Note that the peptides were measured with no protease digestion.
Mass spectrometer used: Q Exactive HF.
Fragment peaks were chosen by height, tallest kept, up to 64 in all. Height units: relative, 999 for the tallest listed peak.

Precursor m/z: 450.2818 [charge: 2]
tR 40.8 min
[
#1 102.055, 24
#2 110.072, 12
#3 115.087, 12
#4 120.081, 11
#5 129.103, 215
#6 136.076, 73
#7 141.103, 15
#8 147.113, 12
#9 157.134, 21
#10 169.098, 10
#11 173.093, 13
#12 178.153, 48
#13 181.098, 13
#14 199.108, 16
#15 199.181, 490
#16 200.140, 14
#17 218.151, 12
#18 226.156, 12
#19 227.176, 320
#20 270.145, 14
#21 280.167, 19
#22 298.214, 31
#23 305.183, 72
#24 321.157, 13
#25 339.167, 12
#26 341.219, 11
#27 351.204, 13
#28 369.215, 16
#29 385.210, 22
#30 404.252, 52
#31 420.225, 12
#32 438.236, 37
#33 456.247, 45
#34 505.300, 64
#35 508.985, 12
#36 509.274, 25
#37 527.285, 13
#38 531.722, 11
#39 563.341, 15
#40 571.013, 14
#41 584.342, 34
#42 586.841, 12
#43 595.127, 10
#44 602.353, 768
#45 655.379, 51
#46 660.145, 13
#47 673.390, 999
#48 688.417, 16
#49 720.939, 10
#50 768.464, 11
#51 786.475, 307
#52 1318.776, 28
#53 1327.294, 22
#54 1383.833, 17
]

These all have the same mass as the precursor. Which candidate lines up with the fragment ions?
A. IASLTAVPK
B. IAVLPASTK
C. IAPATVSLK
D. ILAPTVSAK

D fits best. In terms of matched b and y ions, the counts are 2 for A, 2 for B, 2 for C and 10 for D.

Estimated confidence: confident, 99%
Interpreted peaks: 147.113: y1, 218.151: y2, 305.183: y3, 404.252: y4, 505.300: y5, 602.353: y6, 673.390: y7, 786.475: y8, 227.176: b2, 298.214: b3, 129.103: y1-H2O, 200.140: y2-H2O, 584.342: y6-H2O, 655.379: y7-H2O, 768.464: y8-H2O, 199.181: a2, 141.103: AP-CO internal, 169.098: AP internal, 181.098: PT-H2O internal, 199.108: PT internal, 270.145: APT internal, 369.215: APTV internal, 385.210: PTVS internal, 456.247: PTVSA internal